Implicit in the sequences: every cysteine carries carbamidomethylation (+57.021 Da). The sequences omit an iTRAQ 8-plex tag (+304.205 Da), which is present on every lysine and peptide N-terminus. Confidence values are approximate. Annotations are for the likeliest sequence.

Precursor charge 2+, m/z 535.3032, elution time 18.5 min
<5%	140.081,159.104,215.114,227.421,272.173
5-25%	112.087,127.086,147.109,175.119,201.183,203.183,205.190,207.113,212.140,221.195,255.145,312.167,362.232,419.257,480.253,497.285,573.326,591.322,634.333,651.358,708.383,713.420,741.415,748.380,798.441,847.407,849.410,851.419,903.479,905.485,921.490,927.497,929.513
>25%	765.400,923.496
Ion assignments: 175.119 y1 +R; 272.173 y2 +P; 497.285 y5 +PAG; 651.358 y7 +PG; 708.383 y8 +G; 362.232 b1 +G; 419.257 b2 +G; 573.326 b4 +PG; 741.415 b6 +PA; 798.441 b7 +G; 255.145 y2-NH3; 312.167 y3-NH3; 480.253 y5-NH3; 634.333 y7-NH3; 112.087 immonium R-NH3
Rank 1: GGPGPAGPR
Match probability: 99%
Other contenders: none
PTMs: only the fixed ones
Molecular formula: C39[13C]7H76N15[15N]O13
Theoretical neutral mass: 1068.5983 Da
Mass error: -6.0 ppm
Backbone bonds with an ion: 6 of 8
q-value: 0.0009
Residues whose order the peaks leave open: P3-G4, P5-A6

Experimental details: Organism of origin: Capra hircus. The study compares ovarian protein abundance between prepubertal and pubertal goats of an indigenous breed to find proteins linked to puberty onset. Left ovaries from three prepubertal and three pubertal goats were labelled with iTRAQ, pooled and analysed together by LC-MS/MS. Cleavage enzyme: trypsin. Run on Q Exactive HF.